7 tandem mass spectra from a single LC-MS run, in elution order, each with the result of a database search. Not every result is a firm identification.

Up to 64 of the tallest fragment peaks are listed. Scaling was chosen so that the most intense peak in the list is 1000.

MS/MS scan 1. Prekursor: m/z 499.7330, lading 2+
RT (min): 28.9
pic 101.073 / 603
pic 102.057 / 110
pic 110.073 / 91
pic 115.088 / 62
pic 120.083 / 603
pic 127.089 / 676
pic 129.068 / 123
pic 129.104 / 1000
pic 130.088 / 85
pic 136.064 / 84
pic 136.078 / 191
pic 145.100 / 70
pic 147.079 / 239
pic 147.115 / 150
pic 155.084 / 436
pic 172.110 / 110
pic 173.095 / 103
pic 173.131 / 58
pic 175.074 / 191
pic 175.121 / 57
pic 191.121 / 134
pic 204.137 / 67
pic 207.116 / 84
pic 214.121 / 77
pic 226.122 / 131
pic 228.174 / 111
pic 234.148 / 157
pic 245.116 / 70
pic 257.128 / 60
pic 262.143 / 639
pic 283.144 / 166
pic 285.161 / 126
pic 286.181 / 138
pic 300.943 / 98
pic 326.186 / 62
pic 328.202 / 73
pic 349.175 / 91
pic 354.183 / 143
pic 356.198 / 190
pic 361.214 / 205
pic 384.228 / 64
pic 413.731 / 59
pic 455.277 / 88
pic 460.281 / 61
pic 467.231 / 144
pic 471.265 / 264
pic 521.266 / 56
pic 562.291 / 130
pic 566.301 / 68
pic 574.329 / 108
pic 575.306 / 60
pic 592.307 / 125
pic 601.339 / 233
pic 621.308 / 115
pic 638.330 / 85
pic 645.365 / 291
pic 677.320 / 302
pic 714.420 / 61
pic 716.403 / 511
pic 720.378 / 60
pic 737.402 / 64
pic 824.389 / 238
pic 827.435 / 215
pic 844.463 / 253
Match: SSFN[+0.9840]NVDSK (strong, 90%)
Monoisotopic mass: 997.4353 Da
Intensity explained: 28%
Cleavages seen: 6 of 8
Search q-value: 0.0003
Protein match: Glucose-6-phosphate isomerase (pgi, A0A1D2LA04)
Species: Brochothrix thermosphacta
Assigned peaks:
m/z 120.083: immonium F
m/z 129.104: y1-18
m/z 130.088: y1-17
m/z 147.079: a2
m/z 147.115: y1
m/z 175.074: b2
m/z 234.148: y2
m/z 349.175: y3
m/z 562.291: y5
m/z 677.320: y6
m/z 824.389: y7

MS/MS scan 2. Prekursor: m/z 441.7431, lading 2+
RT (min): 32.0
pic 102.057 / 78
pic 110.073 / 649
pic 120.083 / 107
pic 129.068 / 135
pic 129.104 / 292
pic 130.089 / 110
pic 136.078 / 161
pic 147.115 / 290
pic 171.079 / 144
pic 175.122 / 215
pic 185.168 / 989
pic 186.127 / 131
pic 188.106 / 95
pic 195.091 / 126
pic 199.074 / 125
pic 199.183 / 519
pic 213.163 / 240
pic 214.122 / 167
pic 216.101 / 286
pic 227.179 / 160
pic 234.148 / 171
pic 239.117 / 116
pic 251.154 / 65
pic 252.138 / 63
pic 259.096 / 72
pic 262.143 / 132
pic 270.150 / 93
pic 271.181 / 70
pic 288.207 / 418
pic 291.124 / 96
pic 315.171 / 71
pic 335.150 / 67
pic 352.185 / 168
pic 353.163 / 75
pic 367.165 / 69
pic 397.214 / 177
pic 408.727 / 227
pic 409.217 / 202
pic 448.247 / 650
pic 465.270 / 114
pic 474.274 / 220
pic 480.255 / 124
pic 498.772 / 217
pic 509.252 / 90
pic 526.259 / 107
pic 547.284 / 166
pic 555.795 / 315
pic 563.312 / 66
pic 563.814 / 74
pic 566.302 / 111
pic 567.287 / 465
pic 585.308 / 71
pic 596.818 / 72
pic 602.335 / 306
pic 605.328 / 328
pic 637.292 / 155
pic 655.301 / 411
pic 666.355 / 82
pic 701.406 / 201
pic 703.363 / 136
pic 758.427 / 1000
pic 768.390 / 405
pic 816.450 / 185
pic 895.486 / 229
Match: ILEEYSK as its M+1 isotope (very strong, 99%)
Monoisotopic mass: 880.4542 Da
Intensity explained: 22%
Cleavages seen: 6 of 6
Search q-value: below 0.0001
Assigned peaks:
m/z 102.057: immonium E
m/z 129.104: y1-18
m/z 130.089: y1-17
m/z 136.078: immonium Y
m/z 147.115: y1
m/z 199.183: a2
m/z 227.179: b2
m/z 234.148: y2
m/z 397.214: y3
m/z 526.259: y4
m/z 637.292: y5-18
m/z 655.301: y5
m/z 768.390: y6

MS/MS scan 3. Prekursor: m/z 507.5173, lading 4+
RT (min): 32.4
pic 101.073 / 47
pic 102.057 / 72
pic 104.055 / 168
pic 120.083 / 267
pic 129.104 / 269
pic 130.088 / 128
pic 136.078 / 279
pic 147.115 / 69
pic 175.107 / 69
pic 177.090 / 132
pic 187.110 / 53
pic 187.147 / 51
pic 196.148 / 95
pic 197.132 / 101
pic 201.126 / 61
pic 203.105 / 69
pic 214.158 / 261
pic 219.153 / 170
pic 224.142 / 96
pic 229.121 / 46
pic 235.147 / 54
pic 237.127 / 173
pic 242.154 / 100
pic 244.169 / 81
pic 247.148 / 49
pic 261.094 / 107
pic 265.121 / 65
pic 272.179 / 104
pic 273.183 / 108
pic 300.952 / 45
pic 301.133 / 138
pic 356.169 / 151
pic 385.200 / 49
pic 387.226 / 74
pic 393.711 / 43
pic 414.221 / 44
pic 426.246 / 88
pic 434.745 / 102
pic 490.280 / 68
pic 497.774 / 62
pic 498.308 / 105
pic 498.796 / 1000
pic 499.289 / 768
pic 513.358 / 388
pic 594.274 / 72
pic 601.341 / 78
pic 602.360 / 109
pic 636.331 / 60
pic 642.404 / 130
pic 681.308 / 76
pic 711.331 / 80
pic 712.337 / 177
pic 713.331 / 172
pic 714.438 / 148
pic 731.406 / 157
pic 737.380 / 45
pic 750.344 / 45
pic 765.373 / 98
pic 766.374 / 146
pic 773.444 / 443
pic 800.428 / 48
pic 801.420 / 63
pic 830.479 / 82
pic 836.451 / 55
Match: TTIKENNMTYVETEKPK as its M+1 isotope (strong, 90%)
Monoisotopic mass: 2025.0089 Da
Intensity explained: 20%
Cleavages seen: 7 of 16
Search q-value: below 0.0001
Protein match: Endonuclease MutS2 (mutSB, A0A1D2L830)
Species: Brochothrix thermosphacta
Assigned peaks:
m/z 102.057: immonium E
m/z 104.055: immonium M
m/z 129.104: y1-18
m/z 130.088: y1-17
m/z 136.078: immonium Y
m/z 147.115: y1
m/z 175.107: a2
m/z 203.105: b2
m/z 242.154: y4-18^2
m/z 244.169: y2
m/z 602.360: y5
m/z 731.406: y6
m/z 801.420: b7
m/z 830.479: y7

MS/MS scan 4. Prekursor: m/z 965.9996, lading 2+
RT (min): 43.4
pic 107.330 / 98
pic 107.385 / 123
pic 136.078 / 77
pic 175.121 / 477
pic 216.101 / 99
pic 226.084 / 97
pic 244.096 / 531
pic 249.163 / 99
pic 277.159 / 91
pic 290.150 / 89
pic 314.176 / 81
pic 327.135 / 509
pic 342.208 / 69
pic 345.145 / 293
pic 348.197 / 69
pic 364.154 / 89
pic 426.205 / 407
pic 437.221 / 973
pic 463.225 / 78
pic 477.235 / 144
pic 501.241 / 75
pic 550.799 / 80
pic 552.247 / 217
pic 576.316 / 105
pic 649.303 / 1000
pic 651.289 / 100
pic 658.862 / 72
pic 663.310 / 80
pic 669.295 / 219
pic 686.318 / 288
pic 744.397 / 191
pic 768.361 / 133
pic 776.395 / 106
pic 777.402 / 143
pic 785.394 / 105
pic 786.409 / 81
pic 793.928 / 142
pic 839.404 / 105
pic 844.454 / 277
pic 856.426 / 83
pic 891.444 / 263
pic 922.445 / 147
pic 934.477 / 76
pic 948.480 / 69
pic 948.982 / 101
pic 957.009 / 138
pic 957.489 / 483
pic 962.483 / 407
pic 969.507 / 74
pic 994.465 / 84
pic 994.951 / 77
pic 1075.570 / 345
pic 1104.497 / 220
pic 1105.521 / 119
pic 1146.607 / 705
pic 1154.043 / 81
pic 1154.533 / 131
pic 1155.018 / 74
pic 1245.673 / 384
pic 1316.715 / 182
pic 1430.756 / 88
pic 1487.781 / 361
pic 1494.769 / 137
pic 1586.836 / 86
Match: NETVGNAVALANKPN[+0.9840]FDR (very strong, 99%)
Monoisotopic mass: 1929.9545 Da
Intensity explained: 78%
Cleavages seen: 16 of 17
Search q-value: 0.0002
Assigned peaks:
m/z 175.121: y1
m/z 216.101: a2
m/z 226.084: b2-18
m/z 244.096: b2
m/z 290.150: y2
m/z 327.135: b3-18
m/z 345.145: b3
m/z 426.205: b4-18
m/z 437.221: y3
m/z 501.241: b5
m/z 552.247: y4
m/z 649.303: y5
m/z 658.862: y12^2
m/z 669.295: b7-17
m/z 686.318: b7
m/z 744.397: y14^2
m/z 768.361: b8-17
m/z 777.402: y6
m/z 785.394: b8
m/z 793.928: y15^2
m/z 839.404: b9-17
m/z 844.454: y16^2
m/z 856.426: b9
m/z 891.444: y7
m/z 957.489: precursor-17^2
m/z 962.483: y8
m/z 969.507: b10
m/z 1075.570: y9
m/z 1146.607: y10
m/z 1245.673: y11
m/z 1316.715: y12
m/z 1430.756: y13
m/z 1487.781: y14
m/z 1494.769: b15
m/z 1586.836: y15

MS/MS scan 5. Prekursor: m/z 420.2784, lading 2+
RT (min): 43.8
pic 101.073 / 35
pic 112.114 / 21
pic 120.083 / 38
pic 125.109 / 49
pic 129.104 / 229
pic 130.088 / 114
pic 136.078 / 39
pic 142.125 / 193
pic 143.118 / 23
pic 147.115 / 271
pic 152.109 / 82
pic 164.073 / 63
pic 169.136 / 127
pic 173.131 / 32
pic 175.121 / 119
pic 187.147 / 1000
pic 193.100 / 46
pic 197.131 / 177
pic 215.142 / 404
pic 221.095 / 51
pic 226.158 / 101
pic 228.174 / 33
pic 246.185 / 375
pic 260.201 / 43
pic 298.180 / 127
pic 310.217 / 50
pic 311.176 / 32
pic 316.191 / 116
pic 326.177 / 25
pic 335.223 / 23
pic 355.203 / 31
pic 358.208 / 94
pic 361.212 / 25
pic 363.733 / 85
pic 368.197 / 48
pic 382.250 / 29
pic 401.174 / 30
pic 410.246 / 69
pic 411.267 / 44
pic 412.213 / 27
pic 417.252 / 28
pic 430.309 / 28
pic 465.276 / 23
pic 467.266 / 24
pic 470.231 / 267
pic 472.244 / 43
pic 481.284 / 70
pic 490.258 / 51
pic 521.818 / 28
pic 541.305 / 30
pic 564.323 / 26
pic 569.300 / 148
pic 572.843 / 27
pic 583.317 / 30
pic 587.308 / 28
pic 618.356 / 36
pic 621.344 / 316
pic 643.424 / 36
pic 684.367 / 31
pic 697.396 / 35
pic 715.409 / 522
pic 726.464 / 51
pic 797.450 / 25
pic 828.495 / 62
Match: none found

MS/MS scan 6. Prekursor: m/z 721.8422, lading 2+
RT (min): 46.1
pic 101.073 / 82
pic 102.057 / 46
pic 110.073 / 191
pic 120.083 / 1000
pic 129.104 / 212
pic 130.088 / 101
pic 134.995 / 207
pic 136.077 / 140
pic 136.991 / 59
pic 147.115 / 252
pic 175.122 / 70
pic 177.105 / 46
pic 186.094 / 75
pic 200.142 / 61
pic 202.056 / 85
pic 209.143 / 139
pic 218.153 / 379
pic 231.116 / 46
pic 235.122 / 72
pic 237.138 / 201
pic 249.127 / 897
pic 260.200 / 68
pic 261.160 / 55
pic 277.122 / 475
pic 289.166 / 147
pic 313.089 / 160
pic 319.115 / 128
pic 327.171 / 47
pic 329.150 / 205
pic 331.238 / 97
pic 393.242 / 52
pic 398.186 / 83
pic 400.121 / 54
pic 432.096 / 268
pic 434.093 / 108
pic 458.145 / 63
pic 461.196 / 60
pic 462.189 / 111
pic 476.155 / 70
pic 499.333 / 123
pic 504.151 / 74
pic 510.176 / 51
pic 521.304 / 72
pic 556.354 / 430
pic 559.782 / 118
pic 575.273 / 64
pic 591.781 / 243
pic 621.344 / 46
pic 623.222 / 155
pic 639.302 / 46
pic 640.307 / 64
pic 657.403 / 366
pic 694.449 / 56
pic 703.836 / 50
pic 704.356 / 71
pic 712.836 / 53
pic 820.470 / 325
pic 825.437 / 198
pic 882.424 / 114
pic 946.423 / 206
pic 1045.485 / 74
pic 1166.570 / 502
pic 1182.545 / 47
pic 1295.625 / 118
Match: YPHVTFFM[+15.9949]N[+0.9840]GGR (moderate, 65%) / anything else (very weak, 35%)
Assigned peaks:
m/z 110.073: immonium H
m/z 120.083: immonium F
m/z 136.077: immonium Y
m/z 175.122: y1
m/z 289.166: y3
m/z 398.186: b3
m/z 559.782: y10-64^2
m/z 591.781: y10^2
m/z 640.307: y11^2
m/z 712.836: precursor-18^2
m/z 882.424: y8-64
m/z 946.423: y8
m/z 1045.485: y9
m/z 1182.545: y10

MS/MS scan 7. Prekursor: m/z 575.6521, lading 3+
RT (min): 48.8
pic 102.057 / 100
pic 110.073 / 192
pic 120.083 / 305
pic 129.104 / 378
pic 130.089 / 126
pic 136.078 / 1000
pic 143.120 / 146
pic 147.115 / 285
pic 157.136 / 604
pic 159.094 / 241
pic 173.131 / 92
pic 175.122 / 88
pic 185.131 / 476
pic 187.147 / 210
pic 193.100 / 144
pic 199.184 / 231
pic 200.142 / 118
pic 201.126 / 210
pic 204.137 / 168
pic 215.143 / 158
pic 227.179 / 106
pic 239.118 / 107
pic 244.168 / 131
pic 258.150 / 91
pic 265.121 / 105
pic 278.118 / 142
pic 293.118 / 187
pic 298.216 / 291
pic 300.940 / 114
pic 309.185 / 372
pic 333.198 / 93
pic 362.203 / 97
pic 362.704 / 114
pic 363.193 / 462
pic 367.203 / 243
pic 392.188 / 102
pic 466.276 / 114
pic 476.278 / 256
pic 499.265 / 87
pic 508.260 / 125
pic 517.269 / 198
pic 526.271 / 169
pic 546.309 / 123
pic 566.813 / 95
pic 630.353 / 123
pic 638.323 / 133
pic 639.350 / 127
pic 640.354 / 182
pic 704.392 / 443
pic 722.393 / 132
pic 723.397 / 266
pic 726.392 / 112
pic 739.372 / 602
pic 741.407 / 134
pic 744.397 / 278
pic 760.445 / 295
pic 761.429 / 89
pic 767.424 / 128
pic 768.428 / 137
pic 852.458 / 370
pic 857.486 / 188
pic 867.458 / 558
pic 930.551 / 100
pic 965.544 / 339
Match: NIKETSALYEVISEK as its M+1 isotope (strong, 90%)
Monoisotopic mass: 1722.9040 Da
Intensity explained: 32%
Cleavages seen: 6 of 14
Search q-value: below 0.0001
Protein match: Signal recognition particle receptor FtsY (ftsY, A0A1D2KXM9)
Species: Brochothrix thermosphacta
Assigned peaks:
m/z 102.057: immonium E
m/z 129.104: y1-18
m/z 130.089: y1-17
m/z 136.078: immonium Y
m/z 147.115: y1
m/z 200.142: a2
m/z 258.150: y2-18
m/z 363.193: y3
m/z 392.188: int YEV
m/z 476.278: y4
m/z 704.392: y6
m/z 726.392: b7-18
m/z 744.397: b7
m/z 857.486: b8
m/z 867.458: y7

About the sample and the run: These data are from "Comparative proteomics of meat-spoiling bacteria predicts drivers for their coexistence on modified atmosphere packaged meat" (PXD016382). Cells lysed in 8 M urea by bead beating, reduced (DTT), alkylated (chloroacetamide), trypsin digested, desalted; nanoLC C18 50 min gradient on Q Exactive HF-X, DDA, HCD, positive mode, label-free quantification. For digestion, trypsin was used. The spectra come from Q Exactive HF-X, and fragmentation was by HCD.